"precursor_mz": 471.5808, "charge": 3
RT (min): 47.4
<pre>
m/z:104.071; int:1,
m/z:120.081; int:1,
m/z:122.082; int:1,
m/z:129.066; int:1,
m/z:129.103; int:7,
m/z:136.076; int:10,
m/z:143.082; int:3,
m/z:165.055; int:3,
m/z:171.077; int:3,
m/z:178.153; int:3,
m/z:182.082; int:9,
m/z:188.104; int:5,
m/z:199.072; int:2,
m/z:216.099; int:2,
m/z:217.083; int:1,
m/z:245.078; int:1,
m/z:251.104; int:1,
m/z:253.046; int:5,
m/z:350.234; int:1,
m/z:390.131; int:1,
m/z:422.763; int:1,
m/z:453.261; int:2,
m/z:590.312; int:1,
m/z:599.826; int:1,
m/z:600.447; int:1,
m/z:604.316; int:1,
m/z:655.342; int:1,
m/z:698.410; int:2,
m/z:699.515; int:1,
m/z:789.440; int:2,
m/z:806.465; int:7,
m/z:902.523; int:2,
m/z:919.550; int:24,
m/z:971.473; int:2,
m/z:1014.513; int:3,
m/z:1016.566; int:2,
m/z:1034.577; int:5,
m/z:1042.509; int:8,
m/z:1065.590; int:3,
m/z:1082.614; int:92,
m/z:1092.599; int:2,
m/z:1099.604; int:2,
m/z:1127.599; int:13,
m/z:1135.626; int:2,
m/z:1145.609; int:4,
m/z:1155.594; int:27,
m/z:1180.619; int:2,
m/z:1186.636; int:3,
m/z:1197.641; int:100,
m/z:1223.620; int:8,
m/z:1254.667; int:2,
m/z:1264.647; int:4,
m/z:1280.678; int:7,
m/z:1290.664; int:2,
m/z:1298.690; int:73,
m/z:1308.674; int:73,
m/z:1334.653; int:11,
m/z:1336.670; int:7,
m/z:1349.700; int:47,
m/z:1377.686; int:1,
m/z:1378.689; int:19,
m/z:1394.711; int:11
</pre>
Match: NTDYLRQRALY - 99%
Elemental formula: C62H97N19O19
Precursor error: -0.2 ppm
Matched intensity: 53%
Source protein: Pericentriolar material 1 protein (PCM1, Q15154)
Protein positions: 1414-1424
Organism: Homo sapiens
Marked peaks: immonium Y = 136.076, y(1) = 182.082, a(2) = 188.104, b(2)-NH3 = 199.072, b(2) = 216.099, int. TD = 217.083, y(6)-NH3 = 789.440, y(6) = 806.465, y(7)-NH3 = 902.523, y(7) = 919.550, y(8)-NH3 = 1065.590, y(8) = 1082.614, y(9)-NH3 = 1180.619, y(9) = 1197.641, y(10)-H2O = 1280.678, y(10) = 1298.690

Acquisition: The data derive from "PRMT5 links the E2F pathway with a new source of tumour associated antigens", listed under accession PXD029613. Source organism: Homo sapiens. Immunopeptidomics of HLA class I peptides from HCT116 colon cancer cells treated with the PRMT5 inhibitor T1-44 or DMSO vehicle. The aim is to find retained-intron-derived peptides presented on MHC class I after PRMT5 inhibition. Sample details: strain: HCT116; material: colon cancer cells. The spectra come from peptides that were not subjected to protease digestion. Instrument for these spectra: Orbitrap Fusion Lumos.